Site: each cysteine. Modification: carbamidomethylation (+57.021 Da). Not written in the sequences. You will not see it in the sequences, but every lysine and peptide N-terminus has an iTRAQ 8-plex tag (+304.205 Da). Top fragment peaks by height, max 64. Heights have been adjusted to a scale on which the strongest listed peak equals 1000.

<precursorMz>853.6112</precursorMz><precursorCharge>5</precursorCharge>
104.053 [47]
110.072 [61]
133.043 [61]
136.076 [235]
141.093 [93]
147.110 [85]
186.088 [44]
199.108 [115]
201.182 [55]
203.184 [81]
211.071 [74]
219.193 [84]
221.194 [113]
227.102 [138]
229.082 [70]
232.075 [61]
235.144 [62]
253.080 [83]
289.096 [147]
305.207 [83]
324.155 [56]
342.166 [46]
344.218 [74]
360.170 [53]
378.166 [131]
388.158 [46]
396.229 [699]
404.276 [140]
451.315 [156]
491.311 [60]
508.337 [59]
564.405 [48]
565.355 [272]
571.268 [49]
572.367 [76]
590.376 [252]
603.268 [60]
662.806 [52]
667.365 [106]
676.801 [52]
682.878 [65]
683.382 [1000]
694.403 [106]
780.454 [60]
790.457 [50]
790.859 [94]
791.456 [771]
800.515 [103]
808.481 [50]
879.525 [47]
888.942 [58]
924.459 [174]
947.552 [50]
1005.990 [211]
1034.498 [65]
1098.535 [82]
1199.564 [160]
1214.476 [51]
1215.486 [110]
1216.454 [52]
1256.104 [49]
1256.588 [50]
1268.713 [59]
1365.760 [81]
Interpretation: VSVPIVSDDECRDAYGQSDIEDSMICAGVPEGGK [very strong, 99%]
Modified residues: only the fixed ones
Molecular formula: C164[13C]14H287N47[15N]2O65S3
Calculated mass: 4263.0231 Da
Precursor mass error: -0.8 ppm
Matched intensity: 56%
Cleavages seen: 17 of 33
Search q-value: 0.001
Stretches of unproven order: P4-I5, V6-D13, S18-D19, E21-A27, G28-V29
Assigned peaks: {"Imm-M": 104.053, "Imm-C(cam)": 133.043, "Imm-Y": 136.076, "GQ internal": 186.088, "PE-28 internal": 199.108, "PE internal": 227.102, "CA internal": 232.075, "CAG internal": 289.096, "y5^2": 396.229, "b1": 404.276, "y1": 451.315, "b2": 491.311, "y2": 508.337, "y3": 565.355, "b3-18": 572.367, "b3": 590.376, "y4": 694.403, "y5": 791.456, "b5": 800.515, "b13^2": 888.942, "b14^2": 924.459, "y7": 947.552, "b15^2": 1005.990, "b16^2": 1034.498, "b17^2": 1098.535, "b19^2": 1199.564, "b20^2": 1256.104}

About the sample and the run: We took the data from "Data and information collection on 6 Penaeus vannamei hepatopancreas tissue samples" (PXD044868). Source species: Penaeus vannamei. Experimental condition: material: hepatopancreas; treatment: white spot syndrome virus infection; time: 12 h post infection. Proteolytic enzyme: trypsin. Recorded on Q Exactive HF.